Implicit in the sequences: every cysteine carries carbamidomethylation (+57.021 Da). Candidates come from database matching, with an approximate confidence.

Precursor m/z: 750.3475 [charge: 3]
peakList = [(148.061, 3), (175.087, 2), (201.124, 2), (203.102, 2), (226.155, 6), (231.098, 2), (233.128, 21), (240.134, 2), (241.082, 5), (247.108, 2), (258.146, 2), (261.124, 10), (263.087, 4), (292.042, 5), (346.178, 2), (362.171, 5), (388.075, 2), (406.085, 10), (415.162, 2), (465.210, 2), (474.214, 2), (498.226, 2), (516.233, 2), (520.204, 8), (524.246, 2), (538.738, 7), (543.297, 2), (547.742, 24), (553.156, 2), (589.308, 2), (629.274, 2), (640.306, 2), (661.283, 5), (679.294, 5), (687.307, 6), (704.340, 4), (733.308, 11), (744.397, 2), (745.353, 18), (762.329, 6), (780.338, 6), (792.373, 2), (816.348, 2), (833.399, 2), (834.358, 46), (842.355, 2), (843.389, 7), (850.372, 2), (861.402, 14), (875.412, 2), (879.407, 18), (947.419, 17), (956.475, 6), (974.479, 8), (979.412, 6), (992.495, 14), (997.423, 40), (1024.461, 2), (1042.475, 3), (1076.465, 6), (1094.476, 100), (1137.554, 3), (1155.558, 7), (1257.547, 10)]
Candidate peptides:
- EEEKYTVIYPYTARDQDE - 0.99
Theoretical neutral mass: 2248.0172 Da
Error: +1.6 ppm
Bond coverage: 11 of 17
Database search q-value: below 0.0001
Organism: Mus musculus
Peak labels: y1 +E = 148.061; y2 +D = 263.087; y6 = 733.308; y7 +T = 834.358; y8 +Y = 997.423; y9 +P = 1094.476; y9++ = 547.742; y10 +Y = 1257.547; y10++ = 629.274; b4 = 516.233; b5 +Y = 679.294; b6 +T = 780.338; b7 +V = 879.407; b8 +I = 992.495; b9 +Y = 1155.558; y7-H2O = 816.348; y8-H2O = 979.412; y9-H2O = 1076.465; y9-H2O++ = 538.738; b2-H2O = 241.082; b5-H2O = 661.283; b6-H2O = 762.329; b7-H2O = 861.402; b8-H2O = 974.479; b9-H2O = 1137.554; a2 = 231.098; TV internal = 201.124; YP-CO internal = 233.128; EK-H2O internal = 240.134; EK internal = 258.146; YP internal = 261.124; PYT internal = 362.171; PYTAR internal = 589.308; PYTARD internal = 704.340

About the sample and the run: No protease was used to prepare these peptides. Acquisition was done on Q Exactive.